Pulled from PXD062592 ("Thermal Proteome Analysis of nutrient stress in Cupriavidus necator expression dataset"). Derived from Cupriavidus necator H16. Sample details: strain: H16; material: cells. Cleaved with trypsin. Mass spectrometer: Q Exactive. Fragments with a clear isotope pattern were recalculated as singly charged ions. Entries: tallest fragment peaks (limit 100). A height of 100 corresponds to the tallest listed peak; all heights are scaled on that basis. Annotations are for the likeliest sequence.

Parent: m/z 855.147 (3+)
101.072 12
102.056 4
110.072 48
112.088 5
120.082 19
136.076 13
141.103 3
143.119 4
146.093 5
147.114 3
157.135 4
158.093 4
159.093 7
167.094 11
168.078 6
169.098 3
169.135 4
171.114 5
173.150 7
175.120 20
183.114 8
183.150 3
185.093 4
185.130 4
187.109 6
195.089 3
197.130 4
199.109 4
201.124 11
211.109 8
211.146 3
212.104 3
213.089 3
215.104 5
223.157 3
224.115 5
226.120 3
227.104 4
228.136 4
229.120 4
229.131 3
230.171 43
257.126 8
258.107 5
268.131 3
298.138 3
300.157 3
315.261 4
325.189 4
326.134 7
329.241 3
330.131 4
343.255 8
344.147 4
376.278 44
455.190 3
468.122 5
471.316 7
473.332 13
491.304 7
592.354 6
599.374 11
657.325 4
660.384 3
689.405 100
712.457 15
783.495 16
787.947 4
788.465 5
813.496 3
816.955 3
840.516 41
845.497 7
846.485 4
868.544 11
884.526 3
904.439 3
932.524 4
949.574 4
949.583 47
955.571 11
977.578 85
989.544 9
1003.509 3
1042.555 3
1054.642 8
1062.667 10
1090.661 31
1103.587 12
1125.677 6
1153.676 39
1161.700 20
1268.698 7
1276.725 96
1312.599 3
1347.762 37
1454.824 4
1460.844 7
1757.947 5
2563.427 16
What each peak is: 376.278 -> y1 +K[TMT6plex], 491.304 -> y2 +D, 592.354 -> y3 +T, 689.405 -> y4 +P, 845.497 -> y6 +GV, 932.524 -> y7 +S, 989.544 -> y8 +G, 1103.587 -> y9 +N, 343.255 -> b1 +[TMT6plex]-L, 471.316 -> b2 +Q, 599.374 -> b3 +Q, 712.457 -> b4 +I, 783.495 -> b5 +A, 840.516 -> b6 +G, 977.578 -> b7 +H, 1090.661 -> b8 +I, 1161.700 -> b9 +A, 1276.725 -> b10 +D, 1347.762 -> b11 +A, 1460.844 -> b12 +L, 787.947 -> b13++ +N, 1757.947 -> b16-H2O, 315.261 -> a1, 949.583 -> a7, 1062.667 -> a8, 2563.427 -> precursor, 157.135 -> int(IA-CO), 167.094 -> int(GH-CO), 169.135 -> int(VP-CO), 171.114 -> int(PT-CO), 185.130 -> int(IA), 195.089 -> int(GH), 197.130 -> int(VP), 199.109 -> int(PT), 228.136 -> int(LN), 229.131 -> int(QQ-CO), 257.126 -> int(QQ), 258.107 -> int(ADA), 300.157 -> int(IAD), 101.072 -> imm Q, 110.072 -> imm H, 230.171 -> cleaved tag
ID: [TMT6plex]-LQQIAGHIADALNGSGVPTDK[TMT6plex], 0.99
Modified residues: a TMT 6/10/11-plex tag on the N-terminus and a TMT 6/10/11-plex tag on K21
Molecular formula: C106[13C]8H189N29[15N]2O35
Monoisotopic mass: 2562.4171 Da
Bond coverage: 19 of 20
From protein: Glycine--tRNA ligase beta subunit (glyS, Q0KEA0)
Position in protein: 381-401
Organism: Cupriavidus necator
Residues whose order the peaks leave open: G16-V17